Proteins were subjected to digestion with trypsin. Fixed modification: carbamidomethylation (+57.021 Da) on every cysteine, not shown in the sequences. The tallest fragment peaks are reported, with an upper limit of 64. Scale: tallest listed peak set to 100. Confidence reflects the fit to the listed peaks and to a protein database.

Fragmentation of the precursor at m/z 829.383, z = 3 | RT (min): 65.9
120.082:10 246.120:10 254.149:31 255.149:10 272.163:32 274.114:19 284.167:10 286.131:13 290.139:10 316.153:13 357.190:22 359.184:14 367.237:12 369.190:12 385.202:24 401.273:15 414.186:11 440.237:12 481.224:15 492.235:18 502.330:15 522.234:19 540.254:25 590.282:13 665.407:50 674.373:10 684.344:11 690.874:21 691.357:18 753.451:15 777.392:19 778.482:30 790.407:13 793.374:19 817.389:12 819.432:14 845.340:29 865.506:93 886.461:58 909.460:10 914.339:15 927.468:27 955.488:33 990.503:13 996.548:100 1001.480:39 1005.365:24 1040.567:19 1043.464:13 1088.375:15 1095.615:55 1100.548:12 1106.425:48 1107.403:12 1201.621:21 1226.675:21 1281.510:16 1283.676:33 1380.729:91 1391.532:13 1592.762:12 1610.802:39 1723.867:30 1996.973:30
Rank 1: GHGTQCGFCTPGMVMSIYTLLR 0.99
Modified residues: only the fixed ones
Formula: C106H168N30O31S4
Calculated mass: 2485.1375 Da
Intensity explained: 42%
Backbone bonds with an ion: 12 of 21
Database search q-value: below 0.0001
Precursor neutral mass: 2485.127 Da
Peak identities:
imm. F 120.082
b5 481.224
y4 502.330
y5 665.407
y12++ 690.874
y6 778.482
b8 845.340
y7 865.506
y8 996.548
b9 1005.365
y9 1095.615
b10 1106.425
y10 1226.675
y11 1283.676
y12 1380.729
b13 1391.532